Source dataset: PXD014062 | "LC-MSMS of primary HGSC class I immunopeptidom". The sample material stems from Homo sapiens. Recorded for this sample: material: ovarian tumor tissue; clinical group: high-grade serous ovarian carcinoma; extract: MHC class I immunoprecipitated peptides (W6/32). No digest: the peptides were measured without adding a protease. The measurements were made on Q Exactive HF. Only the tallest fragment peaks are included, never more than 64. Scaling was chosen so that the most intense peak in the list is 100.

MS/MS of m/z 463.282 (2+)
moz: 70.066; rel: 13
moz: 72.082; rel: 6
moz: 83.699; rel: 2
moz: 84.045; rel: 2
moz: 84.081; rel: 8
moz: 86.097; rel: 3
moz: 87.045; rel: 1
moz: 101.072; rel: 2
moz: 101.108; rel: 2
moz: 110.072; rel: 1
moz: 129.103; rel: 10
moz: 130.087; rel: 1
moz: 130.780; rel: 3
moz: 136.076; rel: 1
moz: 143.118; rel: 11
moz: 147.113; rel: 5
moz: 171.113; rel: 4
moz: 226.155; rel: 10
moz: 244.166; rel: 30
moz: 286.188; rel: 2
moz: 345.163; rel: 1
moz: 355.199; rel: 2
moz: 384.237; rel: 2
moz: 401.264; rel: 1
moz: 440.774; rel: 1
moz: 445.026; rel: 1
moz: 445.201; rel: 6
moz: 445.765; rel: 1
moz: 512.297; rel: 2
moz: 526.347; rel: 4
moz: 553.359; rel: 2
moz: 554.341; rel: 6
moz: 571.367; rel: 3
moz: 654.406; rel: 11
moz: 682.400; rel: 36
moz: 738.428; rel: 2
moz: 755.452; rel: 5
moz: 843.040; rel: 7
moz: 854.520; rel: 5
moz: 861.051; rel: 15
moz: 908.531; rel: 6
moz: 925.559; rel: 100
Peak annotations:
147.11: y1
244.17: y2
755.45: y7
854.52: y8
171.11: b2
384.24: b4
554.34: b6
682.40: b7
129.10: y1-18
130.09: y1-17
226.16: y2-18
355.20: y3-17
738.43: y7-17
143.12: a2
526.35: a6
654.41: a7
925.56: p
70.07: P immonium
72.08: V immonium
84.05: Q-17 immonium
84.08: K-17 immonium
86.10: L/I immonium
101.07: Q immonium
101.11: K immonium
Suggested sequence: AVGRGLQPK 99%
Modified residues: none; Molecular formula: C40H72N14O11; Share of listed intensity explained: 83%; Bond coverage: 6 of 8; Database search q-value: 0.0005; Source protein: Filamin-A (FLNA, P21333); Residues: 485-493; Organism: Homo sapiens; Neutral mass: 924.549 Da; Order not shown by the fragments: G3-R4, G5-L6